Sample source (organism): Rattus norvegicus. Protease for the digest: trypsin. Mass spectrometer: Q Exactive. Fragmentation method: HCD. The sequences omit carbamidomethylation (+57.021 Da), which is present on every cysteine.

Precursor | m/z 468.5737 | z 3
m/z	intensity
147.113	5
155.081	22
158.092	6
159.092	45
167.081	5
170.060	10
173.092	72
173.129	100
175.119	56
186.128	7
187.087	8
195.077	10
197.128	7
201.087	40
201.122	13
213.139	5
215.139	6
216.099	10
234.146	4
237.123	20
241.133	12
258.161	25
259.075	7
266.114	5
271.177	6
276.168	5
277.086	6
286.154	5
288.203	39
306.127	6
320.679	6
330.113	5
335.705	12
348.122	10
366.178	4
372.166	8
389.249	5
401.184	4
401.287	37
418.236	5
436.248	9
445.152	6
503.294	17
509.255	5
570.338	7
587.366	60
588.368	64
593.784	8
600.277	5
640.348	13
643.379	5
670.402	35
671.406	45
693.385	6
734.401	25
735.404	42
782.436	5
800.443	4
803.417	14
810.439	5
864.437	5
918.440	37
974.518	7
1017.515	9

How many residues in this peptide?
Number of residues: 11.

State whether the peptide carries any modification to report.
No, nothing to report.

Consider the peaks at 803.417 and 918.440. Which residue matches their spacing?
The gap amounts to 115.023; the matching residue is aspartate (D) at residue mass 115.027.

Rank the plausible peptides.
TVWVDYHNITR
Reliability: 99%

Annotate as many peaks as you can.
158.092 y1-NH3
159.092 imm(W)
173.129 a2
175.119 y1
201.122 b2
258.161 y2-H2O
276.168 y2
320.679 y5^2
389.249 y3
401.184 internal WVD
503.294 y4
509.255 y8^2
593.784 y9-NH3^2
640.348 y5
803.417 y6
918.440 y7
1017.515 y8
Apparently also in the isolation window: AEM(ox)WLIR (2+), giving b2 201.087, y2 288.203, b3 348.122, y3 401.287, y4 587.366, y5 734.401